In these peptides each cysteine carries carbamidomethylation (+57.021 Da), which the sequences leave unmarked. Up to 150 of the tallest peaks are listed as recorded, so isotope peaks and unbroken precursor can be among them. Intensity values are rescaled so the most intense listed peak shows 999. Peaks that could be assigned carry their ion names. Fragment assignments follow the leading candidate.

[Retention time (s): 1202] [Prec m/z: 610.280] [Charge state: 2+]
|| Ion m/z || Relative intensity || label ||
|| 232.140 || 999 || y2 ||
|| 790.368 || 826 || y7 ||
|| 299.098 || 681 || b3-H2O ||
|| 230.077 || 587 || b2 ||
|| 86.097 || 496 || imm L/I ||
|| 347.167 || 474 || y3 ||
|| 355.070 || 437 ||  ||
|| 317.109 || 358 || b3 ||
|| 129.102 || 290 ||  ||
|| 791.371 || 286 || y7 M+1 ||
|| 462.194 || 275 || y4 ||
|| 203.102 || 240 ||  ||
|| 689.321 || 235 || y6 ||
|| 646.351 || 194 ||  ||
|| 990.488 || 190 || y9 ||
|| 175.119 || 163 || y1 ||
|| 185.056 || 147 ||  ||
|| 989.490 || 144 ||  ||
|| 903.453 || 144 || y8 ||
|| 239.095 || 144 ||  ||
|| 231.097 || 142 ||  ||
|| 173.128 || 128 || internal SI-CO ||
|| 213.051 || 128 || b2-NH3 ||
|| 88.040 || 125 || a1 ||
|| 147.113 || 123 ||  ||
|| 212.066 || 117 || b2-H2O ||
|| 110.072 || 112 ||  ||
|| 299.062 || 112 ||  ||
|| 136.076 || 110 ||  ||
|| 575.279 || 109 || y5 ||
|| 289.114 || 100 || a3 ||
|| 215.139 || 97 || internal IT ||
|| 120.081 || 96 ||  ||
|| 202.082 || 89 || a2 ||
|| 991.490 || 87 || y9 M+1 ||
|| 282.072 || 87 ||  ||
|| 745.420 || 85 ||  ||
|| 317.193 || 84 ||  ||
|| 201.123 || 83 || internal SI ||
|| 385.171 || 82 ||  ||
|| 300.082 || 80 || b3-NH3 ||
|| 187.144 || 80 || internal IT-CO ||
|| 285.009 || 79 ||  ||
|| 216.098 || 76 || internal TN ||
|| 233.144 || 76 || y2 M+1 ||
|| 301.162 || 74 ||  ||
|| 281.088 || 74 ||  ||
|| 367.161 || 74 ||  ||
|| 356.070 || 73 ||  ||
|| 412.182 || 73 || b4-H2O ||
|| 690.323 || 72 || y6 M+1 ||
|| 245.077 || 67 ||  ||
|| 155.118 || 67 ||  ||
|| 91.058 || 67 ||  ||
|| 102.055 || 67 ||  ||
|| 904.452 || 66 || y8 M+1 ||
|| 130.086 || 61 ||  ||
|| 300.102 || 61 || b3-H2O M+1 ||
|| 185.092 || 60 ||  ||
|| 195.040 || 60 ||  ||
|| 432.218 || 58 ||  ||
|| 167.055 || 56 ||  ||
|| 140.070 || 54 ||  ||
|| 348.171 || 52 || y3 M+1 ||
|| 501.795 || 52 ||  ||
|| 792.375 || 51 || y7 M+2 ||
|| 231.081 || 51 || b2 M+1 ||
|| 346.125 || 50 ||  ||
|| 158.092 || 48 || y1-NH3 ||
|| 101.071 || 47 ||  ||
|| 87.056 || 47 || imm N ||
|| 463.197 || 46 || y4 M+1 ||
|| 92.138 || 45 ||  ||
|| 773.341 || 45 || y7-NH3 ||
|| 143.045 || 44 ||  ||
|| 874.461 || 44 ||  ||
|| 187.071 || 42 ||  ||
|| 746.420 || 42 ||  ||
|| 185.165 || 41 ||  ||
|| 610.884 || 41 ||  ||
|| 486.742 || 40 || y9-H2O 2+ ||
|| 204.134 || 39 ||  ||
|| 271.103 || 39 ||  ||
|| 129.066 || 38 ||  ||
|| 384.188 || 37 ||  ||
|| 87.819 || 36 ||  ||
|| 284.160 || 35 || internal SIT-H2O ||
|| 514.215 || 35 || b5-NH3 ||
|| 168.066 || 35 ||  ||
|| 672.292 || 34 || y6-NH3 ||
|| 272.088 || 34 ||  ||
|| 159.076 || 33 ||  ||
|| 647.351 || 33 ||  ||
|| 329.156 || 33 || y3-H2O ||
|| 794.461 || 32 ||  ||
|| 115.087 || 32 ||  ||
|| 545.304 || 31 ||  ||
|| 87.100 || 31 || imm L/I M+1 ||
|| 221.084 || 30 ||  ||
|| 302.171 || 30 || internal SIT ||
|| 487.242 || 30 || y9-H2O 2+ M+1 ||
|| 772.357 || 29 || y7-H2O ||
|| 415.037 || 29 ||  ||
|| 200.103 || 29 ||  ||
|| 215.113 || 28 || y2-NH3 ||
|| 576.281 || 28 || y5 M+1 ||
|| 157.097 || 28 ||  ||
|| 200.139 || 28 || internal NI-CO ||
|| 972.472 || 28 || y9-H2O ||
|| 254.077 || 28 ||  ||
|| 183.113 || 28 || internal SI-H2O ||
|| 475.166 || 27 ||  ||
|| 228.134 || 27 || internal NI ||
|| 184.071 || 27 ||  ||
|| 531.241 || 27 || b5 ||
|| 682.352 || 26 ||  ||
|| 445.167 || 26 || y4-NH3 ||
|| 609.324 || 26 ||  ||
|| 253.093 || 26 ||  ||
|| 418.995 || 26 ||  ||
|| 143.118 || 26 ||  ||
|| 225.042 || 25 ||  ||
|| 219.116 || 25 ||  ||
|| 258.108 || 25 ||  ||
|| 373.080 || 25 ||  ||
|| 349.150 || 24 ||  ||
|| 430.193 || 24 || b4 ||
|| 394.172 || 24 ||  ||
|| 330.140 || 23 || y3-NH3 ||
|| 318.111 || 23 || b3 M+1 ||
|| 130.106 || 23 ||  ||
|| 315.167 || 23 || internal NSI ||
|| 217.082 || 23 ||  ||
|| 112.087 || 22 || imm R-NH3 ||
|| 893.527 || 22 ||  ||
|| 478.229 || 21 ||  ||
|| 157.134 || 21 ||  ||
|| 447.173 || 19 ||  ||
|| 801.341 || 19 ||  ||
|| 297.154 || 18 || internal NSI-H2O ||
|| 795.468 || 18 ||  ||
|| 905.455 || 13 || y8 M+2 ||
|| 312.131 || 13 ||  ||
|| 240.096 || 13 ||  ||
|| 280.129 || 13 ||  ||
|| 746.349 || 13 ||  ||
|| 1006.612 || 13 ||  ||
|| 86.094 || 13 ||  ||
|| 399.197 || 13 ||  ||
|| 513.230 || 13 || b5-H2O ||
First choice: DNSITNIDN[Deamidated]GR
Confidence in the match: very high, 99%
Not ruled out: n/a
Mods: deamidation on N9; Theoretical neutral mass: 1218.5477 Da; Species: Acetivibrio thermocellus

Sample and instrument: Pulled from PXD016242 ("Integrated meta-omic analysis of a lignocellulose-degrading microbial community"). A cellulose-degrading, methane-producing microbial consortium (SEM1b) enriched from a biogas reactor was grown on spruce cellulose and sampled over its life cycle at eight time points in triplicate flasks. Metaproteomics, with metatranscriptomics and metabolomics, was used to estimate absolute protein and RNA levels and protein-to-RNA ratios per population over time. Cells separated from substrate by centrifugation, bead-beating lysis, SDS-PAGE with each lane cut into 16 slices, in-gel trypsin digestion, C18 desalting; nanoLC-MS/MS on Q Exactive, 90 min gradient, data-dependent top-10, label-free quantification. Sample details: organism: SEM1b microbial consortium (Ruminiclostridium thermocellum, Coprothermobacter proteolyticus, Methanothermobacter thermautotrophicus and others); material: cells from culture; medium: spruce cellulose medium; time: 23 h. Digestion: trypsin. Fragment spectra were generated by HCD and measured on Q Exactive.